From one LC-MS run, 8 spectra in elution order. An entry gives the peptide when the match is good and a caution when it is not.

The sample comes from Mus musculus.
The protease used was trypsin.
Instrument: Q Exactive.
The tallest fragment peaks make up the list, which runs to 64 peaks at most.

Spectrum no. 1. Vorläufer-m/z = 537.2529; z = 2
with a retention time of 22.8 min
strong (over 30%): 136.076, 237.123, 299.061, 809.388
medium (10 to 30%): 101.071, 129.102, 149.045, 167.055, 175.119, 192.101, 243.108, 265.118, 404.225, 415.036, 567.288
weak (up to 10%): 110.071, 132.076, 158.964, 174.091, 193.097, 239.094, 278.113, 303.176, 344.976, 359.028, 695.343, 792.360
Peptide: TYNQYTQR - 0.99
Peak annotations: 101.071 imm(Q) | 136.076 imm(Y) | 175.119 y1 | 237.123 a2 | 243.108 int. NQ | 265.118 b2 | 278.113 int. YN | 303.176 y2 | 404.225 y3 | 567.288 y4 | 695.343 y5 | 792.360 y6-NH3 | 809.388 y6

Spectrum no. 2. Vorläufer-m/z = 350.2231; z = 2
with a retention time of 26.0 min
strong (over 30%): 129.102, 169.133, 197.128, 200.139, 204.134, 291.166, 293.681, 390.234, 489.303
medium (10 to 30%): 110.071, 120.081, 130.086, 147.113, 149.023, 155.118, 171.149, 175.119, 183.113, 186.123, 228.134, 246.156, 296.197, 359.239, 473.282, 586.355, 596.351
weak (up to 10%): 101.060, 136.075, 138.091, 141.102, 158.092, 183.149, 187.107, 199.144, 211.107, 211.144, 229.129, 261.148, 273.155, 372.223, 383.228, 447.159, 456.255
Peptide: IPVVSGK - 0.99
Peak annotations: 129.102 y1-H2O | 130.086 y1-NH3 | 147.113 y1 | 169.133 int. PV-CO | 171.149 int. VV-CO | 183.149 a2 | 186.123 y2-H2O | 187.107 y2-NH3 | 197.128 int. PV | 199.144 int. VV | 204.134 y2 | 211.144 b2 | 273.155 y3-H2O | 291.166 y3 | 293.681 y6++ | 296.197 int. PVV | 372.223 y4-H2O | 383.228 int. PVVS | 390.234 y4 | 489.303 y5 | 586.355 y6

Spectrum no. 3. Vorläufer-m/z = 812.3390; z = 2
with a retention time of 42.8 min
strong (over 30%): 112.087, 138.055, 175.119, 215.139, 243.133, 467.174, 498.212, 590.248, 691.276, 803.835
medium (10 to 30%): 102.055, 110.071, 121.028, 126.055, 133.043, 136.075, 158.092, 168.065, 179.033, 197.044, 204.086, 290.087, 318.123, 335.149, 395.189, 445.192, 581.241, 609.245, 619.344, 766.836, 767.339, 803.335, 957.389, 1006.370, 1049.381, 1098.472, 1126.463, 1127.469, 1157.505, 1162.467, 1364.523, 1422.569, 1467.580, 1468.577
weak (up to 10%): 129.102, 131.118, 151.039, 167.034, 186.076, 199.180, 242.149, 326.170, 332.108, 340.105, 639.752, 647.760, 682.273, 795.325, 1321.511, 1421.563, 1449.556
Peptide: LESDISAQMEYC(cam)R plus a sodium ion in place of a proton (+21.982 Da), site not determined - 0.90
Peak annotations: 102.055 imm(E) | 112.087 imm(R-NH3) | 133.043 imm(C(cam)) | 136.075 imm(Y) | 158.092 y1-NH3 | 175.119 y1 | 215.139 a2 | 243.133 b2 | 318.123 y2-NH3 | 335.149 y2 | 467.174 b4 | 498.212 y3 | 609.245 y4-H2O | 647.760 y10++ | 682.273 y11-H2O++ | 691.276 y11++ | 803.335 parent-H2O++ | 803.835 parent-H2O++ isotope | 957.389 y7 | 1098.472 a10 | 1126.463 b10 | 1127.469 b10 isotope | 1157.505 y9 | 1364.523 y11-NH3 | 1421.563 a12 | 1422.569 a12 isotope | 1449.556 b12

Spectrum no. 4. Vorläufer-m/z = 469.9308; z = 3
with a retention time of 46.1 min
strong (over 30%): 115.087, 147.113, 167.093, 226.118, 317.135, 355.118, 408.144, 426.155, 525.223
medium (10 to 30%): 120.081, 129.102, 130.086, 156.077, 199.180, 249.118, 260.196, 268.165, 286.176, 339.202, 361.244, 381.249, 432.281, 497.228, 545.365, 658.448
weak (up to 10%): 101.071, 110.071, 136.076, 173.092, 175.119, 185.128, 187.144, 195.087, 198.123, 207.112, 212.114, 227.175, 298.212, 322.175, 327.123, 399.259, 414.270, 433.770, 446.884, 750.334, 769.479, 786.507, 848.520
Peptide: (cam)-HC(cam)AVPQLIATLK - 0.65; else H(cam)C(cam)AVPQLIATLK - 0.25
Peak annotations, assuming the first: 101.071 imm(Q) | 110.071 imm(H) | 129.102 y1-H2O | 130.086 y1-NH3 | 147.113 y1 | 167.093 a1 | 173.092 int. AT | 185.128 int. IA | 195.087 b1 | 198.123 int. PQ-CO | 199.180 int. LI-CO | 226.118 int. PQ | 227.175 int. LI | 260.196 y2 | 268.165 int. AVP | 286.176 int. IAT | 298.212 int. LIA | 327.123 a2 | 339.202 int. PQL | 355.118 b2 | 361.244 y3 | 399.259 int. LIAT | 408.144 b3-H2O | 414.270 y4-H2O | 426.155 b3 | 432.281 y4 | 433.770 y8-NH3++ | 497.228 a4 | 525.223 b4 | 545.365 y5 | 658.448 y6 | 750.334 b6 | 769.479 y7-NH3 | 786.507 y7

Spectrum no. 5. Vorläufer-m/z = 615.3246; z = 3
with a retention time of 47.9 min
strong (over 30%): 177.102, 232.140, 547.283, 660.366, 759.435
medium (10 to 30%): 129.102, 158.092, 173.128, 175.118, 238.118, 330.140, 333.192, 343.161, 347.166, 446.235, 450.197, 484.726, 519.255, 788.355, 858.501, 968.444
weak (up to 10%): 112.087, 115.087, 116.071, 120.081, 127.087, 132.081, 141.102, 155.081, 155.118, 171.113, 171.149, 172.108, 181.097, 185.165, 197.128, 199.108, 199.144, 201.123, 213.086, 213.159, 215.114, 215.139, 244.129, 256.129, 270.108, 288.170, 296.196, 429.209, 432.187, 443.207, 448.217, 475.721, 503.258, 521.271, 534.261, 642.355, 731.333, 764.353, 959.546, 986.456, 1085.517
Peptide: (cam)-FKDAPDGPTVVLTVDGR - 0.60; else FK(cam)DAPDGPTVVLTVDGR - 0.15
Peak annotations, assuming the first: 112.087 imm(R-NH3) | 120.081 imm(F) | 127.087 int. GP-CO | 155.081 int. GP | 158.092 y1-NH3 | 171.113 int. PT-CO | 171.149 int. VV-CO | 173.128 int. TV-CO | 175.118 y1 | 177.102 a1 | 181.097 int. PT-H2O | 185.165 int. VL-CO | 197.128 int. LT-H2O | 199.108 int. PT | 199.144 int. VV | 201.123 int. TV | 213.086 int. PD | 213.159 int. VL | 215.114 y2-NH3 | 215.139 int. LT | 232.140 y2 | 238.118 int. GPT-H2O | 244.129 int. KD | 256.129 int. GPT | 270.108 int. PDG | 330.140 y3-NH3 | 333.192 b2 | 347.166 y3 | 429.209 y4-NH3 | 443.207 b8++ | 446.235 y4 | 448.217 b3 | 484.726 b9-H2O++ | 519.255 b4 | 534.261 b10-H2O++ | 547.283 y5 | 642.355 y6-H2O | 660.366 y6 | 731.333 b6 | 759.435 y7 | 788.355 b7 | 858.501 y8 | 959.546 y9 | 968.444 b9-H2O | 986.456 b9 | 1085.517 b10

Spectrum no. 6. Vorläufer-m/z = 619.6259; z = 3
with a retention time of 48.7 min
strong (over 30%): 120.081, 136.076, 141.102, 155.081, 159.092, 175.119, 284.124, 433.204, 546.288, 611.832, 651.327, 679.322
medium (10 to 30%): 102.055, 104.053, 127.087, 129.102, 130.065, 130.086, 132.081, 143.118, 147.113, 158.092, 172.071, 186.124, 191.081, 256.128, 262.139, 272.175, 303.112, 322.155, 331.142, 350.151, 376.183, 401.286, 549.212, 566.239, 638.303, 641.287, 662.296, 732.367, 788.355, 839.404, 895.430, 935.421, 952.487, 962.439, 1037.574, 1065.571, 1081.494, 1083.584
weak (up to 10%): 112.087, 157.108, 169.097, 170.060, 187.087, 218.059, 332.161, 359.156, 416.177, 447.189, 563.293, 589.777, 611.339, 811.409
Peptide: (cam)-KYC(cam)GLPGEYWLGNDK - 0.85
Peak annotations: 102.055 imm(E) | 127.087 int. PG-CO | 129.102 y1-H2O | 130.086 y1-NH3 | 136.076 imm(Y) | 147.113 y1 | 155.081 int. PG | 159.092 imm(W) | 172.071 int. GN | 186.124 b1 | 218.059 int. C(cam)G | 262.139 y2 | 284.124 int. PGE | 322.155 int. YW-CO | 331.142 int. C(cam)GL | 332.161 b2-NH3 | 350.151 int. YW | 359.156 y3-NH3 | 376.183 y3 | 416.177 y4-NH3 | 433.204 y4 | 447.189 int. PGEY | 546.288 y5 | 549.212 b4-NH3 | 566.239 b4 | 589.777 y10++ | 651.327 a5 | 662.296 b5-NH3 | 679.322 b5 | 732.367 y6 | 895.430 y7 | 962.439 b8 | 1081.494 y9

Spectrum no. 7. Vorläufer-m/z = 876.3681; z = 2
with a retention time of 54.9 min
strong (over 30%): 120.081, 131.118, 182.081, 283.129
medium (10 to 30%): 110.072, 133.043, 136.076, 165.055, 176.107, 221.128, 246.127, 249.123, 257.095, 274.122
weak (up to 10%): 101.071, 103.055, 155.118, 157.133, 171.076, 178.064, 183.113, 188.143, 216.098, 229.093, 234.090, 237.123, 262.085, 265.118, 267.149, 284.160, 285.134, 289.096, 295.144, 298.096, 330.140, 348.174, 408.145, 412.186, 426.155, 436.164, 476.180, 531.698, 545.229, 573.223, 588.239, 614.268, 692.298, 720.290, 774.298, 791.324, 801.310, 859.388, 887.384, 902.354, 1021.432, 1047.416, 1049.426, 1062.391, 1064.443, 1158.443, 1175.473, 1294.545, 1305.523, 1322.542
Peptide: LC(cam)TNNFHC(cam)QFFTY - 0.99
Peak annotations: 101.071 imm(Q) | 110.072 imm(H) | 120.081 imm(F) | 133.043 imm(C(cam)) | 136.076 imm(Y) | 182.081 y1 | 216.098 int. TN | 221.128 int. FT-CO | 229.093 int. NN | 234.090 int. C(cam)T-CO | 246.127 a2 | 249.123 int. FT | 262.085 int. C(cam)T | 265.118 y2-H2O | 267.149 int. FF-CO | 274.122 b2 | 283.129 y2 | 285.134 int. FH | 289.096 int. C(cam)Q | 295.144 int. FF | 298.096 int. HC(cam) | 330.140 int. TNN | 412.186 y3-H2O | 426.155 int. HC(cam)Q | 436.164 int. C(cam)QF | 573.223 int. FHC(cam)Q | 588.239 b9++ | 859.388 a7 | 887.384 b7 | 1047.416 b8 | 1158.443 b9-NH3 | 1175.473 b9 | 1294.545 a10 | 1305.523 b10-NH3 | 1322.542 b10

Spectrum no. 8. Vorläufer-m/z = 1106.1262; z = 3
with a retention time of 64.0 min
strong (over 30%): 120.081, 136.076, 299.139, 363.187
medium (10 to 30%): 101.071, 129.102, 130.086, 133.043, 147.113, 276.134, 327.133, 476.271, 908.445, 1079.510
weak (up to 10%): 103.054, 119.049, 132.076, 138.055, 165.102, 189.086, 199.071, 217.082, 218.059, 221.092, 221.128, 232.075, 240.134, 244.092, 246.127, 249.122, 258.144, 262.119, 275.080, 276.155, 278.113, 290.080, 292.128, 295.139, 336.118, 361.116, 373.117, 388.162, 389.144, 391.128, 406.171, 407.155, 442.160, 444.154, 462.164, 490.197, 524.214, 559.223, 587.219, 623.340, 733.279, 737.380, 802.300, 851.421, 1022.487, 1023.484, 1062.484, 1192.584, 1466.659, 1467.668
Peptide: YYYN(deam)GASMAC(cam)ETFQYGGC(cam)LGNGNNFISEK - 0.90
Peak annotations: 101.071 imm(Q) | 120.081 imm(F) | 129.102 y1-H2O | 130.086 y1-NH3 | 133.043 imm(C(cam)) | 136.076 imm(Y) | 147.113 y1 | 189.086 int. SE-CO | 199.071 int. SE-H2O | 217.082 int. SE | 218.059 int. GC(cam) | 221.092 int. YG | 221.128 int. TF-CO | 232.075 int. AC(cam) | 244.092 int. N(deam)GA | 249.122 int. TF | 258.144 y2-H2O | 262.119 int. NF | 275.080 int. GGC(cam) | 276.134 int. FQ | 276.155 y2 | 278.113 int. YGG | 290.080 int. C(cam)E | 292.128 int. QY | 299.139 a2 | 327.133 b2 | 336.118 int. YN(deam)G | 361.116 int. AC(cam)E | 363.187 y3 | 373.117 int. C(cam)ET-H2O | 388.162 int. GGC(cam)L | 391.128 int. C(cam)ET | 406.171 int. QYGG | 407.155 int. YN(deam)GA | 442.160 int. YYN(deam) | 462.164 int. AC(cam)ET | 476.271 y4 | 490.197 b3 | 623.340 y5 | 733.279 b6 | 737.380 y6 | 802.300 b7-H2O | 851.421 y7 | 908.445 y8 | 1022.487 y9 | 1023.484 y9 isotope | 1062.484 y10-NH3 | 1079.510 y10 | 1192.584 y11 | 1466.659 y14 | 1467.668 y14 isotope